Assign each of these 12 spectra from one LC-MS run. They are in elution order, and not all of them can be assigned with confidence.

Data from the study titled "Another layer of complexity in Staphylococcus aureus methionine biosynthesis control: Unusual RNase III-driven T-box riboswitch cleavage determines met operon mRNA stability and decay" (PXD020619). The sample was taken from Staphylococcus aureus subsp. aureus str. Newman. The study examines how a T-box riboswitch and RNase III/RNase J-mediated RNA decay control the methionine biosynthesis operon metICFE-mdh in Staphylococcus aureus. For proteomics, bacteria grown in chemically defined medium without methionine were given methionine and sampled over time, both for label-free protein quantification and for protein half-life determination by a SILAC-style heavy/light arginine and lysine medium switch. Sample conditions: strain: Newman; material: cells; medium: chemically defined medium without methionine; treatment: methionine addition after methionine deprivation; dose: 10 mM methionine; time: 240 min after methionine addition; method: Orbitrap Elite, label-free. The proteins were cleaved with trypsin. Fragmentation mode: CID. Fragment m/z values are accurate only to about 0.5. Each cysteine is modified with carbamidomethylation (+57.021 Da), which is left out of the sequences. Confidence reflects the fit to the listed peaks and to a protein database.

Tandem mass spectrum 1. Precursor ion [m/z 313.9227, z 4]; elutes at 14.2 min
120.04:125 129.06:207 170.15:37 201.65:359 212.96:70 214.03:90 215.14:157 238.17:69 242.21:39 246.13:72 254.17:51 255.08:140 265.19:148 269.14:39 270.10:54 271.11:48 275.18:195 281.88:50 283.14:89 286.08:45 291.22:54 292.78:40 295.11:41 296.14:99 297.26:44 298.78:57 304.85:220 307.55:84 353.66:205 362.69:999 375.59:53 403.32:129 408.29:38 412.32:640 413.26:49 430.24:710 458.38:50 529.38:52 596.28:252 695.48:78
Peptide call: none found

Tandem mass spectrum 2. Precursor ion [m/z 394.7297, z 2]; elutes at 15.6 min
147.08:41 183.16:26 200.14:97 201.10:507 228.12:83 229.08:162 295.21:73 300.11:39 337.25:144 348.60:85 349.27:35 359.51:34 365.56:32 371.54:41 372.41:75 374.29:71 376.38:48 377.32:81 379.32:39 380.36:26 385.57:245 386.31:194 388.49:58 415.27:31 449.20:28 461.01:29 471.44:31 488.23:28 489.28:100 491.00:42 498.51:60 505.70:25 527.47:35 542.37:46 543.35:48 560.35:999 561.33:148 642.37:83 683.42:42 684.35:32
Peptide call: DIADKVK - probable, 95%
Precursor error: +1.1 ppm
Intensity explained: 67%
Bonds covered: 5 of 6
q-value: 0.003
Peak identities: 147.08 y1; 374.29 y3; 489.28 y4; 560.35 y5; 337.25 y6(2+); 229.08 b2; 300.11 b3; 415.27 b4; 642.37 b6; 228.12 y2-H2O; 542.37 y5-H2O; 201.10 a2; 385.57 p-H2O(2+); 561.33 y5 isotope

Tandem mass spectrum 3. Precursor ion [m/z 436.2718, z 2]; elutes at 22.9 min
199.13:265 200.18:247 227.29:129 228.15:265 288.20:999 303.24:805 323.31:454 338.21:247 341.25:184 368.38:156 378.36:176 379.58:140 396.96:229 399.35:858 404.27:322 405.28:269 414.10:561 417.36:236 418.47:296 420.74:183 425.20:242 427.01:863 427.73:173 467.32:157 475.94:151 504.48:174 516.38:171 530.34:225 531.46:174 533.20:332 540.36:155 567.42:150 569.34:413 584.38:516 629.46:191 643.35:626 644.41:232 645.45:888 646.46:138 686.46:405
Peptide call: LINLDKR - favoured, 75%
Peak identities: 303.24 y2; 418.47 y3; 645.45 y5; 227.29 b2; 341.25 b3; 569.34 b5; 199.13 a2; 323.31 y5(2+) or b3-H2O; 427.01 p-H2O(2+); 646.46 y5 isotope

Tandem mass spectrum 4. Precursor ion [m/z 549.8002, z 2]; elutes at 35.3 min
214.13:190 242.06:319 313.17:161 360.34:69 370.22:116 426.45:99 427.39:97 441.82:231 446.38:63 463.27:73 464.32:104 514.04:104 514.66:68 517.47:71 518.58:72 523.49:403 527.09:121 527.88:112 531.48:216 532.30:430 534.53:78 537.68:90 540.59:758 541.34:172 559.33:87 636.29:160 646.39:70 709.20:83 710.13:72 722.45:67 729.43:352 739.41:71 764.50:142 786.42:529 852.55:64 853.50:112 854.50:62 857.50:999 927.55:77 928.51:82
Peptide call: unassigned

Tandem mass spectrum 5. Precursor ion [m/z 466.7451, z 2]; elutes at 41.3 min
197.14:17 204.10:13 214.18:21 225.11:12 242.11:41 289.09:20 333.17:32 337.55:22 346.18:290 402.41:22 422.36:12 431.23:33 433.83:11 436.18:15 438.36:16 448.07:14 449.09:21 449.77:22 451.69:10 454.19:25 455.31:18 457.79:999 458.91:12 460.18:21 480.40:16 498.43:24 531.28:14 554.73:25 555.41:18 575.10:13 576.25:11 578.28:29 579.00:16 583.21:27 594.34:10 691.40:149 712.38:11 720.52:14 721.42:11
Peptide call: QLPNFEGK - probable, 95%
Precursor error: -0.7 ppm
Intensity explained: 74%
Bonds covered: 2 of 7
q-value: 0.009
Peak identities: 333.17 y3; 691.40 y6; 346.18 y6(2+); 242.11 b2; 583.21 b5-NH3; 214.18 a2; 457.79 p-H2O(2+)

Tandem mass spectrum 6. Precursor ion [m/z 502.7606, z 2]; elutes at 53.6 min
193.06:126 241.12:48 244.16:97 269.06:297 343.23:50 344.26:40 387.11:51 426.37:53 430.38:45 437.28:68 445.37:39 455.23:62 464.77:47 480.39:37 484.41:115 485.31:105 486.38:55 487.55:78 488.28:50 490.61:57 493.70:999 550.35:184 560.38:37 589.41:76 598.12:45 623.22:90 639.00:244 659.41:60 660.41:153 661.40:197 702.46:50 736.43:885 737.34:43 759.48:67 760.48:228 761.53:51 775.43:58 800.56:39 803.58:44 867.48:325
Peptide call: HMWYIVR - favoured, 75%
Peak identities: 550.35 y4; 736.43 y5; 867.48 y6; 269.06 b2; 455.23 b3; 437.28 b3-H2O; 241.12 a2; 493.70 p-H2O(2+); 737.34 y5 isotope

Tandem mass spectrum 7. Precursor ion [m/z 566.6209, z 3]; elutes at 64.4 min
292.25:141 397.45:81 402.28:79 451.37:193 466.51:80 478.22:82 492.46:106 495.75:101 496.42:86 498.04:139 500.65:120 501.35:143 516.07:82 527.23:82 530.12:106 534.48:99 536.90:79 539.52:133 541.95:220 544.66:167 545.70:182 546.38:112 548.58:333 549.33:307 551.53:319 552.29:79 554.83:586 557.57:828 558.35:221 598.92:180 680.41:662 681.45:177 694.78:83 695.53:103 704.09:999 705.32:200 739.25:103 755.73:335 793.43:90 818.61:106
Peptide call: none found

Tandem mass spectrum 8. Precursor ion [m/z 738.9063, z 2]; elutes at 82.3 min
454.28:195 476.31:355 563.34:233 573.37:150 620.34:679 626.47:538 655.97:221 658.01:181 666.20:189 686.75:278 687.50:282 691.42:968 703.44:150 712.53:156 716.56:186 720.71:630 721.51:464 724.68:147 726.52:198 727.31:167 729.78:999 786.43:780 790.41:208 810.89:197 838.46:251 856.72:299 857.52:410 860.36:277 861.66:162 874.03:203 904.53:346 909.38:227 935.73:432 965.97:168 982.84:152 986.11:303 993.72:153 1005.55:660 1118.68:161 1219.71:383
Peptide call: no peptide assigned

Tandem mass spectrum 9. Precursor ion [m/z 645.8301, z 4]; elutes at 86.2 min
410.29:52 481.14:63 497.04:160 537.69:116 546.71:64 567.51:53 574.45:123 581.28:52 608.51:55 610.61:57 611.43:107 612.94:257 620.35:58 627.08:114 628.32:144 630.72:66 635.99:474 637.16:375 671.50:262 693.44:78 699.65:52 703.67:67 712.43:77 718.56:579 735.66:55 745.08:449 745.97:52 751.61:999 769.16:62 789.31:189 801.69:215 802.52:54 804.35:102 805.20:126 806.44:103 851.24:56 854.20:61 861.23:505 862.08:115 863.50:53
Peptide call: unknown

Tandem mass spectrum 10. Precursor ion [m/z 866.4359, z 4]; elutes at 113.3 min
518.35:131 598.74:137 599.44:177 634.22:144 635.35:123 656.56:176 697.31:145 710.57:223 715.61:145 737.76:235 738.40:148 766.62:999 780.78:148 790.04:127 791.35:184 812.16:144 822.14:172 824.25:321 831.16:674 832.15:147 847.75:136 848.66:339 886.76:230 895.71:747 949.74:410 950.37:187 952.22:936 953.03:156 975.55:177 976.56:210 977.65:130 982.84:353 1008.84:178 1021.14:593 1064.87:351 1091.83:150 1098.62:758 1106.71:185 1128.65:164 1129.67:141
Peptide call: GITMDVSQDAKDWLIEEGYDEELGARPLRR - probable, 90%
Precursor error: +7.5 ppm
Intensity explained: 59%
Bonds covered: 12 of 29
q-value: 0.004
Peak identities: 697.31 y5; 656.56 y11(2+); 766.62 y13(2+); 831.16 y14(2+); 895.71 y15(2+); 952.22 y16(2+); 1008.84 y17(2+); 949.74 y24(3+); 982.84 y25(3+); 1021.14 y26(3+); 1064.87 y27(3+); 1098.62 y28(3+); 518.35 b5; 780.78 b14(2+)

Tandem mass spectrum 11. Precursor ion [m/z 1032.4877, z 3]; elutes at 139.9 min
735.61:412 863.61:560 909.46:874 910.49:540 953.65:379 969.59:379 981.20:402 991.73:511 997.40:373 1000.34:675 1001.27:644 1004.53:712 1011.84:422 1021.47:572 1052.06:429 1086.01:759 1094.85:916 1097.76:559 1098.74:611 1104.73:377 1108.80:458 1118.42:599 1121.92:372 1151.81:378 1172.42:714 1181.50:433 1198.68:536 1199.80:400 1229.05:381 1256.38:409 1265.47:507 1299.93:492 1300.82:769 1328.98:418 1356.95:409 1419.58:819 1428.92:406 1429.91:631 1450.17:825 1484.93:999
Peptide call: no peptide assigned

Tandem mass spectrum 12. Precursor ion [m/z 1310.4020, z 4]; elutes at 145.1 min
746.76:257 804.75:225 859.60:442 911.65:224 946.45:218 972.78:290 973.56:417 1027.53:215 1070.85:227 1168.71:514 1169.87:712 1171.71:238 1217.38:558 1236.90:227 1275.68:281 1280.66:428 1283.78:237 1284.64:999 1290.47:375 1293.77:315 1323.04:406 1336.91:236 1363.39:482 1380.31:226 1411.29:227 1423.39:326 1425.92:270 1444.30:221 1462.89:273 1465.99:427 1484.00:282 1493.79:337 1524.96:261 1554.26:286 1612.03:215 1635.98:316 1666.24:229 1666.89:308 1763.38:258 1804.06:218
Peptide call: no reliable match